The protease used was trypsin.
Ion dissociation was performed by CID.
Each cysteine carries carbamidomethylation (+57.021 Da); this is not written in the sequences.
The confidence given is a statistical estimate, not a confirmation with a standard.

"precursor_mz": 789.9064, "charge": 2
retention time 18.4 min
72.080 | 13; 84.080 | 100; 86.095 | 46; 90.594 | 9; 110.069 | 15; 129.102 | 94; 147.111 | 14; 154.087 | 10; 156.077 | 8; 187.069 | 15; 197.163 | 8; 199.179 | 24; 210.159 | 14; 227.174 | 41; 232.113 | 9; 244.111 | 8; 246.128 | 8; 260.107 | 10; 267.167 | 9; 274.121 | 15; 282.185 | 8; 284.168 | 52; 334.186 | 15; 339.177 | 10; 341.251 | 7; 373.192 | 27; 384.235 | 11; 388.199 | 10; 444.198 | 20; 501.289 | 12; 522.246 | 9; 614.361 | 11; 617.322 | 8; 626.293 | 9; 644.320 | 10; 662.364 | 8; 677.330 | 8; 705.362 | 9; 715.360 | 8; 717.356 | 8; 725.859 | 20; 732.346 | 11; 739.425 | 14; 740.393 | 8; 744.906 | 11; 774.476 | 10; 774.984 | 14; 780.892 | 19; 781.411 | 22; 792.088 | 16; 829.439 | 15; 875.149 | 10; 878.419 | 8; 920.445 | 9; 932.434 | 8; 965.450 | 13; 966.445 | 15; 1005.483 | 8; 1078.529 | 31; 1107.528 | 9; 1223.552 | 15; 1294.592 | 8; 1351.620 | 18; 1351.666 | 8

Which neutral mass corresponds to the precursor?
By the relation M = (m/z − 1.00728) × 2, M is 1577.798 Da.

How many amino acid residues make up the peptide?
The peptide has 13 residues.

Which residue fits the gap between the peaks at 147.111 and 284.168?
gap=137.057; residue=histidine (H); residue mass=137.059

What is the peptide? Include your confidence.
KVCLLSYASLCHK - confident, 99%

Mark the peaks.
immonium V 72.080
immonium K-NH3 84.080
immonium L/I 86.095
immonium H 110.069
y1-H2O 129.102
y1 147.111
b2-H2O 210.159
y2 284.168
b3 388.199
y3 444.198
b4 501.289
b5 614.361
y5-H2O 626.293
y5 644.320
y6 715.360
y12-NH3++ 717.356
y12++ 725.859
precursor-H2O++ 780.892
precursor-NH3++ 781.411
y7 878.419
y8 965.450
y8 isotope 966.445
b9-NH3 1005.483
y9 1078.529
y11 1351.666

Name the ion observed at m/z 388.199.
The peak at m/z 388.199 belongs to b3, i.e. the first 3 residues (KVC), charge 1+.

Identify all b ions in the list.
b3, b4 and b5.

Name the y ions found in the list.
y1, y2, y3, y5, y6, y7, y8, y9, y11 and y12.

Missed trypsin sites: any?
Yes, 1; the enzyme did not cut after K1.